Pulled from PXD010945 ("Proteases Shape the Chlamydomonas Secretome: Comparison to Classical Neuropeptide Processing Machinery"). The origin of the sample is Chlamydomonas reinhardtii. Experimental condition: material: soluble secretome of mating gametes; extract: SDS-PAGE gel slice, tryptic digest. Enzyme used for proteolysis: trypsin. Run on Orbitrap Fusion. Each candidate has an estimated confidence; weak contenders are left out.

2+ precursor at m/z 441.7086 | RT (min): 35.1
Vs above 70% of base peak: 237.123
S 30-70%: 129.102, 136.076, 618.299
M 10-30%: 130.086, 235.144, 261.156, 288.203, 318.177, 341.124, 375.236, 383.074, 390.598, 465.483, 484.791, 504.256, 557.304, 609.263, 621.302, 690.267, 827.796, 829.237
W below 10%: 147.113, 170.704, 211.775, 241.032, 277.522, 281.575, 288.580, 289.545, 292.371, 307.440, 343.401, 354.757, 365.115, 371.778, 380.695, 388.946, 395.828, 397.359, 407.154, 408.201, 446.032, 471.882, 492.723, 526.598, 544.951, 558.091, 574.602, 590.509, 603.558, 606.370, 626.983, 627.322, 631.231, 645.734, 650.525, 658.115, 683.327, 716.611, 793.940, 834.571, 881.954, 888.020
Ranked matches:
1. TYNWGNK (99%)
Modified residues: none; Calculated mass: 881.4032 Da; Cleavages seen: 5 of 6; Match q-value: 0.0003; Neutral mass: 881.403 Da; Residues the ladder does not order: T1-Y2
Assigned peaks: 129.102 -> y1-H2O; 130.086 -> y1-NH3; 136.076 -> imm. Y; 147.113 -> y1; 237.123 -> a2; 261.156 -> y2; 318.177 -> y3; 504.256 -> y4; 618.299 -> y5